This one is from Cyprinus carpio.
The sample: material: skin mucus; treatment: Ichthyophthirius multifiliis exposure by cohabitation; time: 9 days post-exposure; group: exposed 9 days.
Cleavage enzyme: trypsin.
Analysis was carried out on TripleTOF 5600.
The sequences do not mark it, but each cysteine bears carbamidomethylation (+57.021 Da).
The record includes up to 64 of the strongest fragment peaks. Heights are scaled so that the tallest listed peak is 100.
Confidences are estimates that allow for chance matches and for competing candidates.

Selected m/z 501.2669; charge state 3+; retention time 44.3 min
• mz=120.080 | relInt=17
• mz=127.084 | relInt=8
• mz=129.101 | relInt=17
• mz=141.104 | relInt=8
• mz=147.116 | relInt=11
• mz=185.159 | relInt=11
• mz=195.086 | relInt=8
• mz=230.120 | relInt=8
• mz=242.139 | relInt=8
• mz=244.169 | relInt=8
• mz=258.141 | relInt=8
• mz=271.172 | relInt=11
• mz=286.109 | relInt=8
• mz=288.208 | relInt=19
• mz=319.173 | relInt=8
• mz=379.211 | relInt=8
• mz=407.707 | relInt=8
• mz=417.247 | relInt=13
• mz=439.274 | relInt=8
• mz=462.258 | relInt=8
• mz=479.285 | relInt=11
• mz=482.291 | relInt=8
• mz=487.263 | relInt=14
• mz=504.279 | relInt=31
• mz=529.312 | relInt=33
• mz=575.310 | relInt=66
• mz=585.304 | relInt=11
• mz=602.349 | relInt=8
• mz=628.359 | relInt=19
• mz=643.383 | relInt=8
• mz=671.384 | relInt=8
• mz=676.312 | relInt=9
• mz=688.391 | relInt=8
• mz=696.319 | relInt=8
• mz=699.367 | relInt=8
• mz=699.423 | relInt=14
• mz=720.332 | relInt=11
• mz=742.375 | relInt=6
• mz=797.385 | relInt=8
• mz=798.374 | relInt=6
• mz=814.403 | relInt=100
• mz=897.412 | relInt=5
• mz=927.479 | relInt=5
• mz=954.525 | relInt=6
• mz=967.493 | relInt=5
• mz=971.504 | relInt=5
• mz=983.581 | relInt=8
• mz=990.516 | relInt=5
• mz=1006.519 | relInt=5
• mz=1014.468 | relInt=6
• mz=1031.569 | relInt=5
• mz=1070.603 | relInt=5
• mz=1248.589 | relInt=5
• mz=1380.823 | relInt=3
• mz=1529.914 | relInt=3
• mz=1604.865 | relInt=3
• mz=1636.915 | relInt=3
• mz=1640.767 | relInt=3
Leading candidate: TQRELADIASELR
ID confidence: 0.90
Modifications: none; Molecular formula: C62H108N20O23; Calculated mass: 1500.7896 Da; Mass error: -7.1 ppm; Share of listed intensity explained: 42%; Cleavages seen: 6 of 12; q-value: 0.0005
Interpreted peaks: 288.208 (y2), 417.247 (y3), 504.279 (y4), 575.310 (y5), 688.391 (y6), 699.367 (b6), 814.403 (b7), 407.707 (b7++), 927.479 (b8), 271.172 (y2-NH3), 671.384 (y6-NH3), 797.385 (b7-NH3)